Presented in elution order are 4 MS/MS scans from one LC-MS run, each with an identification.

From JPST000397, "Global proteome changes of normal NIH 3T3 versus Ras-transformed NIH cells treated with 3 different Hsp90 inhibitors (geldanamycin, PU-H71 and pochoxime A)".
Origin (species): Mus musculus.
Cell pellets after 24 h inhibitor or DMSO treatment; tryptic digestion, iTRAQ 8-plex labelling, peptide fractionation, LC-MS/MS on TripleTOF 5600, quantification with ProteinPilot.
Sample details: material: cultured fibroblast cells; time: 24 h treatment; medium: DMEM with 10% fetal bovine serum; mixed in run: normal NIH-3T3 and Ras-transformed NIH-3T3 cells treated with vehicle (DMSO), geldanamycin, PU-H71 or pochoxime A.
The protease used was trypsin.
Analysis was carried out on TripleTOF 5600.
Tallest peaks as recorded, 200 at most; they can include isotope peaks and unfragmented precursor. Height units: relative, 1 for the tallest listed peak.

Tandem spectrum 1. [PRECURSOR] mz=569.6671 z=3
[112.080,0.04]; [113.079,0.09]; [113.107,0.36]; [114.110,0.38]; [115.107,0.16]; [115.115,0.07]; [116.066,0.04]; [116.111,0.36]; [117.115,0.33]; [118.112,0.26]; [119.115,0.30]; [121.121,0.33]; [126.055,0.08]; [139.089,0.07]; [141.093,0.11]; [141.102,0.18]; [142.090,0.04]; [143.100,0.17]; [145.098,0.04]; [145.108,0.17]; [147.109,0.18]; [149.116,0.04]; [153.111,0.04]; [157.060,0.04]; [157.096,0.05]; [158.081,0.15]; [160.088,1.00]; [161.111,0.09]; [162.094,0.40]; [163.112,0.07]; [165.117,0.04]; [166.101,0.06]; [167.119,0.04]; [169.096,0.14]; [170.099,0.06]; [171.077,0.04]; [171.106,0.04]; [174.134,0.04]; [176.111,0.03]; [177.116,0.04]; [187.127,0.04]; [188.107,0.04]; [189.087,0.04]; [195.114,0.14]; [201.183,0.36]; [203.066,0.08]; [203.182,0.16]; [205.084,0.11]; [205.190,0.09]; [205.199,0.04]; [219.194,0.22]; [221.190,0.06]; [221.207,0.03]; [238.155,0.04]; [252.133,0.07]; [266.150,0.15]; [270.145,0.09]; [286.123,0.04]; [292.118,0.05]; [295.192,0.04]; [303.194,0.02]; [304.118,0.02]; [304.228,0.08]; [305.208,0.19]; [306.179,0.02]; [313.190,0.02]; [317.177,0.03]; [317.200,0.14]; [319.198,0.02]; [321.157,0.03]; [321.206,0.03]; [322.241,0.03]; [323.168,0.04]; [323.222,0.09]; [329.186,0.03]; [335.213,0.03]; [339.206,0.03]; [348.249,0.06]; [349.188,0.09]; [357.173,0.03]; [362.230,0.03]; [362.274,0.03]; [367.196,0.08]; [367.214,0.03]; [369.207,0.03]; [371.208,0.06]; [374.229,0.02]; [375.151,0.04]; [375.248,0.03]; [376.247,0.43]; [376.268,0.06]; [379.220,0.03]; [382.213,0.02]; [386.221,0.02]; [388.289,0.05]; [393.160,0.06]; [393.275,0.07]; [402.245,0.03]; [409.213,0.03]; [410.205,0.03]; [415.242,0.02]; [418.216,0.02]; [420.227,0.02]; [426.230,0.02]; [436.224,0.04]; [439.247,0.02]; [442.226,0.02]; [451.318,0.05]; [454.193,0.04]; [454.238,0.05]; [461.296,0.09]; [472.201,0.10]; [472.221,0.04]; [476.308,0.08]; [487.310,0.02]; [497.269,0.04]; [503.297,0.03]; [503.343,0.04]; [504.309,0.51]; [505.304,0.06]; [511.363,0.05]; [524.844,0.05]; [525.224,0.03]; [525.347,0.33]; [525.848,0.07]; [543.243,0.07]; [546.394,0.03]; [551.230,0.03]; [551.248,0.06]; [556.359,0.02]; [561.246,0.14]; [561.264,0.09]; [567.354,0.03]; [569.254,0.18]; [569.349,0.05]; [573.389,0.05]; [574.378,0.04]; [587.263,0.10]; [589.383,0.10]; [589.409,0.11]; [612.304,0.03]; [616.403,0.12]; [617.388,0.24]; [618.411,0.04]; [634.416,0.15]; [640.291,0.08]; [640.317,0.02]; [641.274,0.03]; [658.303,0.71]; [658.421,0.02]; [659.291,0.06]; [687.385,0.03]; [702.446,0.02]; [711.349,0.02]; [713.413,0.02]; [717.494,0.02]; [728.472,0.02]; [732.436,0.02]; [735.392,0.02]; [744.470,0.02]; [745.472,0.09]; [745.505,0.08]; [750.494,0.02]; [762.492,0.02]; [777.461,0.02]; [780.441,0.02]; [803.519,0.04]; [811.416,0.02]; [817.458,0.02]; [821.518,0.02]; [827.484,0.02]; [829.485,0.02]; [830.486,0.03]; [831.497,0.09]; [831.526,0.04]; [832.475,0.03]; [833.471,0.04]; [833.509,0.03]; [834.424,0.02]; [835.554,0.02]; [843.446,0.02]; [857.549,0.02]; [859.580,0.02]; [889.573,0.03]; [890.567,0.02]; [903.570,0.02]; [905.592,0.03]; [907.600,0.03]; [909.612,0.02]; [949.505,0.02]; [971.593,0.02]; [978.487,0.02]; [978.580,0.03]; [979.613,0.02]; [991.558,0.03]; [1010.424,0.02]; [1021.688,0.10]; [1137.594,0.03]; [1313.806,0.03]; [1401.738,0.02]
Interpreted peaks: 113.107: reporter ion, 114.110: reporter ion, 115.107: reporter ion, 115.115: reporter ion, 116.111: reporter ion, 117.115: reporter ion, 118.112: reporter ion, 119.115: reporter ion, 121.121: reporter ion, 205.084: y2, 252.133: internal PAT-18, 266.150: internal PPA, 270.145: internal PAT, 292.118: y3, 348.249: a1, 357.173: internal PATS, 367.196: internal PPAT, 375.151: y4-18, 376.247: b1, 393.160: y4, 472.201: internal PATSD, 476.308: a2, 504.309: b2, 525.347: b4(2+), 525.848: b4(2+) iso1, 543.243: y6-18, 561.246: y6, 569.254: internal PPATSD, 589.409: a3, 617.388: b3, 640.291: y7-18, 658.303: y7
Peptide candidates: {"(+304.21)-AQLK(+304.21)PPATSDA": "99%"}
Mass error: -1.7 ppm; Matched intensity: 39%; Source protein: Integrin alpha-5 (Itga5, P11688); Measured neutral mass: 1705.979 Da

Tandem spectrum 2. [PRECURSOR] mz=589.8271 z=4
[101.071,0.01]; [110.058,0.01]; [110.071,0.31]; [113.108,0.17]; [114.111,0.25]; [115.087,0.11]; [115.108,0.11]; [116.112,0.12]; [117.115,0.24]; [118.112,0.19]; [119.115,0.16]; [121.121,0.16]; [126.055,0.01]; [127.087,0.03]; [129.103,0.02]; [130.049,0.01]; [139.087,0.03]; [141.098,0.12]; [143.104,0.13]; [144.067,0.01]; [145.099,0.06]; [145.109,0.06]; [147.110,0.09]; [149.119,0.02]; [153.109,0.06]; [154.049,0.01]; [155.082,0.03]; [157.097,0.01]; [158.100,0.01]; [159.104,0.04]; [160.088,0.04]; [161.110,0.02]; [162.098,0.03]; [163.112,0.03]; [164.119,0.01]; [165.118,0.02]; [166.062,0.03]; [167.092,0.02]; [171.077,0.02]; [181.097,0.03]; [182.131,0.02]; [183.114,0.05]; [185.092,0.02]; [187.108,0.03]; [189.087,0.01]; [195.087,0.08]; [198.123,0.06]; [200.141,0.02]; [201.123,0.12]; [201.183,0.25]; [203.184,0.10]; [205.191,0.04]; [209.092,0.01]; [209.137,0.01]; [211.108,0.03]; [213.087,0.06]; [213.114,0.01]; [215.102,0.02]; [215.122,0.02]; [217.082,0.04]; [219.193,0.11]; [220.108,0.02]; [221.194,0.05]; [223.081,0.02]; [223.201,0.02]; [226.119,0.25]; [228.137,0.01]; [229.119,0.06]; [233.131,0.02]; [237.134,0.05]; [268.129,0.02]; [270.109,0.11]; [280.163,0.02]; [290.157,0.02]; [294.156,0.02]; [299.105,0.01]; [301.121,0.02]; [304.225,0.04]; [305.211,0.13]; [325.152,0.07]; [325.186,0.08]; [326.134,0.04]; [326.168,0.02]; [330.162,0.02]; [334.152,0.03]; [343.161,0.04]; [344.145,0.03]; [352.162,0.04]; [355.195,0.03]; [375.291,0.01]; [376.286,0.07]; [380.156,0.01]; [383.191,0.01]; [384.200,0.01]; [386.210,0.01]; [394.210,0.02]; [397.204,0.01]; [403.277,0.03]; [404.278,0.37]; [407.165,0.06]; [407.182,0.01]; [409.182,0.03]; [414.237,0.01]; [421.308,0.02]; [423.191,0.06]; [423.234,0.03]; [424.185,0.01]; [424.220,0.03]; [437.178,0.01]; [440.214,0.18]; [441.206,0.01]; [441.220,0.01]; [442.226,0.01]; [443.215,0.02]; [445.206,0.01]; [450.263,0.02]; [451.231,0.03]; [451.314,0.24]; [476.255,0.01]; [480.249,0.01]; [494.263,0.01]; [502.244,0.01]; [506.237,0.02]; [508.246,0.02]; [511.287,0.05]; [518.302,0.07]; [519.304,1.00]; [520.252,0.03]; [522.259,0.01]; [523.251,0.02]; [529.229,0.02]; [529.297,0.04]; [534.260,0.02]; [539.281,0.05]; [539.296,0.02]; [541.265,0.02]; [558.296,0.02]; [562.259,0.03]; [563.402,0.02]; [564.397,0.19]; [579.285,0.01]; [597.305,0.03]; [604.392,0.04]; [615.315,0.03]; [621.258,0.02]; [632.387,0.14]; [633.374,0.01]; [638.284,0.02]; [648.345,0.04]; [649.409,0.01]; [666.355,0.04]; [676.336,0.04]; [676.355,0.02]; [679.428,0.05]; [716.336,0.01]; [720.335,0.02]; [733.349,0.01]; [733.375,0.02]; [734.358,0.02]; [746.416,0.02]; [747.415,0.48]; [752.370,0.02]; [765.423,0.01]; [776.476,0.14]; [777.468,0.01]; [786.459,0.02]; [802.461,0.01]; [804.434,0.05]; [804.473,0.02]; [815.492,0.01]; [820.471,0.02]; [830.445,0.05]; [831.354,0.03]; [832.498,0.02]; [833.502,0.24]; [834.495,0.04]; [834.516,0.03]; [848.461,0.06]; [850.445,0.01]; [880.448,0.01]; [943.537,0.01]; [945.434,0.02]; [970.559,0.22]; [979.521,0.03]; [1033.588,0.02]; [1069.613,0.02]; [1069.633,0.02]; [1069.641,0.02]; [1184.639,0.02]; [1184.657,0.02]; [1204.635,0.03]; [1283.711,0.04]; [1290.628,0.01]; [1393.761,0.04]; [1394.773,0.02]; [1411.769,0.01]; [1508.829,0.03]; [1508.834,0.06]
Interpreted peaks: 101.071: imm Q, 110.071: imm H, 113.108: reporter ion, 114.111: reporter ion, 115.108: reporter ion, 116.112: reporter ion, 117.115: reporter ion, 118.112: reporter ion, 119.115: reporter ion, 121.121: reporter ion, 127.087: internal GP-28, 155.082: internal GP, 167.092: internal HG-28, 185.092: internal PD-28, 187.108: internal VD-28, 189.087: internal DT-28, 195.087: internal HG, 198.123: internal PQ-28, 209.137: internal VH-28, 213.087: internal PD, 215.102: internal VD, 217.082: internal DT, 226.119: internal PQ, 237.134: internal VH, 270.109: internal GPD, 294.156: internal VHG, 305.211: cleaved tag, 325.186: internal PQV, 326.168: internal PDL, 330.162: internal IDT, 343.161: internal QVD, 344.145: internal DID, 376.286: a1, 383.191: internal GPDL, 404.278: b1, 407.165: internal HGPD, 409.182: internal DVHG, 440.214: internal PQVD, 441.220: internal PQVD iso1, 442.226: internal QVDV, 451.231: internal VDVH, 451.314: y1, 519.304: b2, 539.281: internal PQVDV, 564.397: y2, 604.392: a3, 632.387: b3, 676.336: internal PQVDVH, 679.428: y3, 746.416: y11-17(2+), 747.415: b4, 776.476: y4, 815.492: y5-18, 820.471: a5, 830.445: b5-18, 833.502: y5, 848.461: b5, 970.559: y6, 1069.633: y7, 1184.657: y8, 1283.711: y9, 1393.761: y10-18, 1394.773: y10-18 iso1, 1411.769: y10, 1508.834: y11
Peptide candidates: {"(+304.21)-VDIDTPQVDVHGPDLK(+304.21)": "99%"}
Mass error: -4.3 ppm; Matched intensity: 63%; Source protein: AHNAK nucleoprotein (Ahnak, E9Q616); Measured neutral mass: 2355.279 Da

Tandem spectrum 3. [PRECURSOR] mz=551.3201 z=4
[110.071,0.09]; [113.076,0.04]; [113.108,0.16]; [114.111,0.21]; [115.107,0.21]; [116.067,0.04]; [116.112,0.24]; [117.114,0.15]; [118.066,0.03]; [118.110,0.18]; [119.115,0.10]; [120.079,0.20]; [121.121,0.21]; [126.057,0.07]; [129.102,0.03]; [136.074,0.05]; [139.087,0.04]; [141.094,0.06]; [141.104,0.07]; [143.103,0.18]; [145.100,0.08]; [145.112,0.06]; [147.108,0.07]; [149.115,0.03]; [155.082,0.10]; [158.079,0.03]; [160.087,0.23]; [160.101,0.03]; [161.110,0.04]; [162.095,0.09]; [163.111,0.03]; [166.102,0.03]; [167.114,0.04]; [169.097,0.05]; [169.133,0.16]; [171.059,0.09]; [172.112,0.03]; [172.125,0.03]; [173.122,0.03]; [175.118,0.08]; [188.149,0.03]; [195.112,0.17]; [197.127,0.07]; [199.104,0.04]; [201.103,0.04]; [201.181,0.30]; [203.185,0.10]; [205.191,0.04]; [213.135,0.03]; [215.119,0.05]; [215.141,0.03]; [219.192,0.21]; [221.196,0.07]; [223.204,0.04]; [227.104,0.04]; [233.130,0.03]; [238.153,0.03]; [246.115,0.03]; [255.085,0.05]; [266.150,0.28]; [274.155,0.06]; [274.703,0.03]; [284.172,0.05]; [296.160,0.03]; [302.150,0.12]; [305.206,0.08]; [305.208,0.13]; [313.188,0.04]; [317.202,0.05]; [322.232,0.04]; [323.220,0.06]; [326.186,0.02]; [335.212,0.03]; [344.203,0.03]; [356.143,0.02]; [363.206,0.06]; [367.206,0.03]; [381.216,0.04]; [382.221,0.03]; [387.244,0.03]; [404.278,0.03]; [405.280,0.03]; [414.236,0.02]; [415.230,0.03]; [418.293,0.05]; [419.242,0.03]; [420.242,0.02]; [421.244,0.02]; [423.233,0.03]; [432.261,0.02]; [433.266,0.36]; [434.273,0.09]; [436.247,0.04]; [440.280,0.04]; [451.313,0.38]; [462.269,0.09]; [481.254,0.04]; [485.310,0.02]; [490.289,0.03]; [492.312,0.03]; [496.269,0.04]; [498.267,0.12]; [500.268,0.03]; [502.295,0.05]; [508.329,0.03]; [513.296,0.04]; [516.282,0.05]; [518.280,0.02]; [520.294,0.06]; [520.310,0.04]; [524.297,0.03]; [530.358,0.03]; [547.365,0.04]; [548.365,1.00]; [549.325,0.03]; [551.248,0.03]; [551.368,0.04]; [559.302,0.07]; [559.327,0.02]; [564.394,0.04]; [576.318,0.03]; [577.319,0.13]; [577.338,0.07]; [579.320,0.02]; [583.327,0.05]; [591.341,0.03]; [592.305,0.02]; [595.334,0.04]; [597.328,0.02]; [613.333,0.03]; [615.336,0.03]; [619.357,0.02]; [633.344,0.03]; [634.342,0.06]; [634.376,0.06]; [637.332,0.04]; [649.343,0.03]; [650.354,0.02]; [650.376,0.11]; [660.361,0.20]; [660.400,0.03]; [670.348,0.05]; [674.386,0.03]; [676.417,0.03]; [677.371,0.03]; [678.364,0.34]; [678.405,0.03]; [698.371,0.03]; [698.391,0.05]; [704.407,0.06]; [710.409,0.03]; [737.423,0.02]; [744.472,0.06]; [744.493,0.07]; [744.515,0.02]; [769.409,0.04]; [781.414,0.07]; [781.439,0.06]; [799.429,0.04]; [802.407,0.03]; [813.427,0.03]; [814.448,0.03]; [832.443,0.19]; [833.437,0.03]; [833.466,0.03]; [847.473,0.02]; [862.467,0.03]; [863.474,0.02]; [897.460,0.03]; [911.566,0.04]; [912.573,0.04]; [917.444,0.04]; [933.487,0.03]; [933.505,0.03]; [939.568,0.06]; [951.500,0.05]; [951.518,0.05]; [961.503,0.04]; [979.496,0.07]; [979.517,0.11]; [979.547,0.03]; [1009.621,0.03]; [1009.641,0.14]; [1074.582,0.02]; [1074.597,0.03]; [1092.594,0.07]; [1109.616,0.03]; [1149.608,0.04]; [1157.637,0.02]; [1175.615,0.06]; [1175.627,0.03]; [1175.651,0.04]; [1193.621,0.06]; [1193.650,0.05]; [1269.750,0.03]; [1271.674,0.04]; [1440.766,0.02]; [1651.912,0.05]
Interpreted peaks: 113.108: reporter ion, 114.111: reporter ion, 115.107: reporter ion, 116.112: reporter ion, 117.114: reporter ion, 118.110: reporter ion, 119.115: reporter ion, 121.121: reporter ion, 266.150: internal PPA, 296.160: internal TPP, 302.150: internal PGF, 415.230: internal PGFL, 433.266: b1, 434.273: b1 iso1, 451.313: y1, 462.269: internal PPAPV, 492.312: a2, 502.295: b2-18, 516.282: internal PGFLT, 520.310: b2, 530.358: y2-18, 548.365: y2, 549.325: a3, 559.302: b3-18, 577.319: b3, 613.333: internal PGFLTP, 650.376: a4, 660.361: b4-18, 678.364: b4, 744.493: y4, 814.448: b6-18, 832.443: b6, 833.466: y14-17(2+), 912.573: y6, 951.518: a7, 961.503: b7-18, 979.517: b7, 1009.641: y7, 1074.582: b8-18, 1092.594: b8, 1175.651: b9-18, 1193.650: b9, 1440.766: b12-18
Peptide candidates: {"(+304.21)-QSGTPGFLTPPAPVPK(+304.21)": "99%"}
Mass error: -7.1 ppm; Matched intensity: 43%; Source protein: Serine/threonine-protein kinase WNK1 (Wnk1, P83741); Measured neutral mass: 2201.251 Da

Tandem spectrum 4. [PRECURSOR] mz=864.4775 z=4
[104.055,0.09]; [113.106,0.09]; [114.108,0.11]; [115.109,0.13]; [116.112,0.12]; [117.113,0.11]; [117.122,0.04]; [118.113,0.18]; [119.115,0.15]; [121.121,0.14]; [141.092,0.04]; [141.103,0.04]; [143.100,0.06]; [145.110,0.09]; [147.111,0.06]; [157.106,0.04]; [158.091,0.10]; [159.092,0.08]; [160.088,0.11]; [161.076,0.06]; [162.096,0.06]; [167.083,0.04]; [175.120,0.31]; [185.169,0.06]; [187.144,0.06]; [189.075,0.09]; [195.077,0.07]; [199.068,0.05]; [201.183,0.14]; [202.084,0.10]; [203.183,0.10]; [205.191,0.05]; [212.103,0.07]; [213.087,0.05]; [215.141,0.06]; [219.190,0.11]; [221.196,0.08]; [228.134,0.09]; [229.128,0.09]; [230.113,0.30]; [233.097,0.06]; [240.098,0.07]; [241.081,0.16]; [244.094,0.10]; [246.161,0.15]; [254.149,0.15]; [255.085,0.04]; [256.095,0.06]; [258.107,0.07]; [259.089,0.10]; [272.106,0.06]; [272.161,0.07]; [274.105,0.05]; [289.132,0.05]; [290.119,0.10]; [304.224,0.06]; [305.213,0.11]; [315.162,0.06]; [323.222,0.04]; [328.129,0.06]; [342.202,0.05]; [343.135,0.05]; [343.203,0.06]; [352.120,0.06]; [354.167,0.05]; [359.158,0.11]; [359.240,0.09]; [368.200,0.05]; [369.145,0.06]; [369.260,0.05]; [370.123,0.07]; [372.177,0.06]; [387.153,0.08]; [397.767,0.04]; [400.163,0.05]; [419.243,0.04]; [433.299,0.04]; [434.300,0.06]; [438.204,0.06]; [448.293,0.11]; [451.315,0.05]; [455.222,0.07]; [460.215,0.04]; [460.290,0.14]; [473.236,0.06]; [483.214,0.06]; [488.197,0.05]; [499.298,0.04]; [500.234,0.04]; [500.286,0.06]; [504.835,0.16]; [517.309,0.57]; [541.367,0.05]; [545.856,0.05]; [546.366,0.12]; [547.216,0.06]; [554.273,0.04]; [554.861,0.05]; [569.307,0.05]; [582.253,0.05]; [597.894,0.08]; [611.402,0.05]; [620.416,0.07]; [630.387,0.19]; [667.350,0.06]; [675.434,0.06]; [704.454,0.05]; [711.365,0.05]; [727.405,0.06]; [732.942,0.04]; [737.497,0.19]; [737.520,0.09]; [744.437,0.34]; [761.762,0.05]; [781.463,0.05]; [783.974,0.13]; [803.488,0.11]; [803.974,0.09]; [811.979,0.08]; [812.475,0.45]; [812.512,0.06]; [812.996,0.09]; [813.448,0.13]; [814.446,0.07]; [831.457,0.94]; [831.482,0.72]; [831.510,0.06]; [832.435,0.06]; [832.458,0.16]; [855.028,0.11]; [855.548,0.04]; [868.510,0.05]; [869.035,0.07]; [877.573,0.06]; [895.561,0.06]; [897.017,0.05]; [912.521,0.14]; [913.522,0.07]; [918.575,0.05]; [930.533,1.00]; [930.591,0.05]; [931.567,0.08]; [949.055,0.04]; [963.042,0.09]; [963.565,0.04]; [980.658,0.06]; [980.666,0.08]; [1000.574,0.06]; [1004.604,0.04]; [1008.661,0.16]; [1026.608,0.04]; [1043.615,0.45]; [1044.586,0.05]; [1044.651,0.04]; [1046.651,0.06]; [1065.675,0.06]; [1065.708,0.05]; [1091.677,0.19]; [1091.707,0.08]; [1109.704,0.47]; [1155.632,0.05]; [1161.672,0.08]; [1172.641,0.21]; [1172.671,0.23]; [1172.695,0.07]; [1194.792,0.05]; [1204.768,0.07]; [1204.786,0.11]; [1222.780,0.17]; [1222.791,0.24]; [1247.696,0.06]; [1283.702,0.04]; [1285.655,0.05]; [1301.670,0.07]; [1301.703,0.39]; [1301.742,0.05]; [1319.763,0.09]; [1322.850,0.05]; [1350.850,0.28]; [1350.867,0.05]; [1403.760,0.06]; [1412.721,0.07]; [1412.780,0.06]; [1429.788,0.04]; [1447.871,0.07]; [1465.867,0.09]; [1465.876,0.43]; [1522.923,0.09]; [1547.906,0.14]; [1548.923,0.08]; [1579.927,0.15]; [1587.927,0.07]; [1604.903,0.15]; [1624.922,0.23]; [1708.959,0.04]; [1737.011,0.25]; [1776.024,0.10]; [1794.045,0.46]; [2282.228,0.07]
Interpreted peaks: 104.055: imm M, 113.106: reporter ion, 114.108: reporter ion, 115.109: reporter ion, 116.112: reporter ion, 117.113: reporter ion, 117.122: reporter ion, 118.113: reporter ion, 119.115: reporter ion, 121.121: reporter ion, 157.106: y1-18, 158.091: y1-17, 175.120: y1, 212.103: internal TQ-18, 228.134: internal NL, 229.128: y2-17, 230.113: internal TQ, 240.098: internal QE-18, 241.081: internal EE-18, 244.094: internal QD, 246.161: y2, 254.149: internal GTI-18, 258.107: internal QE, 259.089: internal EE, 272.161: internal GTI, 305.213: cleaved tag, 342.202: internal ELV, 354.167: internal EEL-18, 359.240: y3, 369.260: b1(2+), 372.177: internal EEL, 387.153: internal QEE, 397.767: b2(2+), 448.293: b3(2+), 460.290: y4, 488.197: internal TQEE, 499.298: y5-18, 500.234: internal QEEL, 500.286: y5-17, 504.835: b4(2+), 517.309: y5, 546.366: b5-18(2+), 630.387: y6, 727.405: y7-17, 737.520: b1, 744.437: y7, 783.974: b9(2+), 803.488: b10-18(2+), 803.974: b10-17(2+), 812.475: b10(2+), 813.448: y8-18, 814.446: y8-18 iso1, 831.457: y8, 869.035: b11(2+), 877.573: b3-18, 895.561: b3, 912.521: y9-18, 913.522: y9-18 iso1, 930.533: y9, 963.042: b13(2+), 980.666: a4, 1008.661: b4, 1026.608: y10-17, 1043.615: y10, 1091.707: b5-18, 1109.704: b5, 1155.632: y11-17, 1172.671: y11, 1194.792: a6, 1204.786: b6-18, 1222.791: b6, 1283.702: y12-18, 1301.703: y12, 1322.850: a7, 1350.850: b7, 1412.721: y13-17, 1447.871: b8-18, 1465.876: b8, 1737.011: b11, 1776.024: b12-18, 1794.045: b12
Peptide candidates: {"(+304.21)-K(+304.21)GTITIQDTGIGMTQEELVSNLGTIAR": "99%"}
Mass error: -4.4 ppm; Matched intensity: 59%; Source protein: Heat shock protein 75 kDa, mitochondrial (Trap1, Q9CQN1); Measured neutral mass: 3453.881 Da